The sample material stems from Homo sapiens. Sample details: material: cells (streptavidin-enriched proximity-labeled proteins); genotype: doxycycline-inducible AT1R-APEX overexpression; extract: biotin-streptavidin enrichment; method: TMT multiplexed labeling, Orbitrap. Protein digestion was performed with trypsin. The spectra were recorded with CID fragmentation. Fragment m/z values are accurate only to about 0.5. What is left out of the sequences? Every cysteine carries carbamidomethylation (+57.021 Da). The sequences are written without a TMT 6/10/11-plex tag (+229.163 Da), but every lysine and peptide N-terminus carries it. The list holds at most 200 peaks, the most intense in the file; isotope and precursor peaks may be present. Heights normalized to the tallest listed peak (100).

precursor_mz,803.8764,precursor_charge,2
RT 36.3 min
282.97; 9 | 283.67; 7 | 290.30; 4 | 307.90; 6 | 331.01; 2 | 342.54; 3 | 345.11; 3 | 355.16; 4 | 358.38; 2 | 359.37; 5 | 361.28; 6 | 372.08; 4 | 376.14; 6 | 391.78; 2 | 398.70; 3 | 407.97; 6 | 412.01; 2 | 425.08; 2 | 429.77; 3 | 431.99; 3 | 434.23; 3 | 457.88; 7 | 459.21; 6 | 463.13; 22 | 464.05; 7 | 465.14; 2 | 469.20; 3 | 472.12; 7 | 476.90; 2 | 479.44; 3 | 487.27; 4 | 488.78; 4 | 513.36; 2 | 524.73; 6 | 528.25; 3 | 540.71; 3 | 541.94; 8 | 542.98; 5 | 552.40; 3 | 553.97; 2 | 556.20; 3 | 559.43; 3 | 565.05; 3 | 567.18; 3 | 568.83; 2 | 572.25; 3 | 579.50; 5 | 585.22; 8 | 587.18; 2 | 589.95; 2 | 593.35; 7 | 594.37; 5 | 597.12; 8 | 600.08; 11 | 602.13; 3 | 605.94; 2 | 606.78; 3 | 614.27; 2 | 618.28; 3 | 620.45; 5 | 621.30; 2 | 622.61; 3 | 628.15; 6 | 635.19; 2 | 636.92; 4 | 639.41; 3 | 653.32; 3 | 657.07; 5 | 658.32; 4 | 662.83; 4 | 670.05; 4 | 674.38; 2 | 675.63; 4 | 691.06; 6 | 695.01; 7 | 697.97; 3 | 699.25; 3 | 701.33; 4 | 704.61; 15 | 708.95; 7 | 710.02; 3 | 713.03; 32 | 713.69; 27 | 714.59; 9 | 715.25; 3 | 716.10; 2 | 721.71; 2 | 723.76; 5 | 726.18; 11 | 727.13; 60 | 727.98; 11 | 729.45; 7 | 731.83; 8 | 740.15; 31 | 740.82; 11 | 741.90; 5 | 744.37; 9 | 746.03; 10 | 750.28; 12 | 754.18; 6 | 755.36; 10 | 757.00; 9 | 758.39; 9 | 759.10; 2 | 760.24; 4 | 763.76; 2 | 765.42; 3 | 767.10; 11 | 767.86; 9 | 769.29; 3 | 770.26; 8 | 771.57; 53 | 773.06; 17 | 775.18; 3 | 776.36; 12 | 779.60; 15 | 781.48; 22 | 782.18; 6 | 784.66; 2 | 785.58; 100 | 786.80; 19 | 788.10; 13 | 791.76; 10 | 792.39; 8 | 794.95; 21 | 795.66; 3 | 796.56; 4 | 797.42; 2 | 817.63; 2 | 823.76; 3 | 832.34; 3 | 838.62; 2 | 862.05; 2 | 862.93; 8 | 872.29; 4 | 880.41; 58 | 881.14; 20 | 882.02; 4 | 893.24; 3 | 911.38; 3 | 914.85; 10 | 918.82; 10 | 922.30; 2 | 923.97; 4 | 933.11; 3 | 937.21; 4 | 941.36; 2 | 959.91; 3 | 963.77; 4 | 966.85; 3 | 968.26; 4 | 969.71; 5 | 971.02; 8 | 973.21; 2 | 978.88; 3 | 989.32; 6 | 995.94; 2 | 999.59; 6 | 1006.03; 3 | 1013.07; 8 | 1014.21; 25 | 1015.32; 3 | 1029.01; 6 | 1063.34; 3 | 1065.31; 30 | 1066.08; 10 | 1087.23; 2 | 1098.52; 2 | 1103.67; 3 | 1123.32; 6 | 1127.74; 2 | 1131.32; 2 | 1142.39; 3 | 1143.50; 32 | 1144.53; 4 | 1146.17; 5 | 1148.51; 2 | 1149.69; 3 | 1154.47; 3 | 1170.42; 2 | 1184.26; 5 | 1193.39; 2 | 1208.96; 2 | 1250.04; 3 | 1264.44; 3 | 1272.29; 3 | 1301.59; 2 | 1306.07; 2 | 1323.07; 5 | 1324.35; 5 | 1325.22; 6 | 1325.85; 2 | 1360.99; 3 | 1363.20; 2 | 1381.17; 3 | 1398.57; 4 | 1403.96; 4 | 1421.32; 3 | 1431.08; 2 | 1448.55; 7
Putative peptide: SFESTVGQGSDTY
Match confidence: probable, 95%
Mods: only the fixed ones; Calculated monoisotopic mass: 1605.7361 Da; Precursor error: +1.3 ppm; Intensity explained: 19%; Bond coverage: 6 of 12; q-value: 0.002; Neutral mass: 1605.738 Da; Cleavage: one end was not made by the enzyme
Interpreted peaks: 282.97: y2+, 727.13: y7+, 727.98: y7+ isotope, 781.48: b5+, 794.95: prec-H2O++, 880.41: b6+, 1014.21: y10+, 1015.32: y10+ isotope, 1065.31: b8+, 1143.50: y11+, 1144.53: y11+ isotope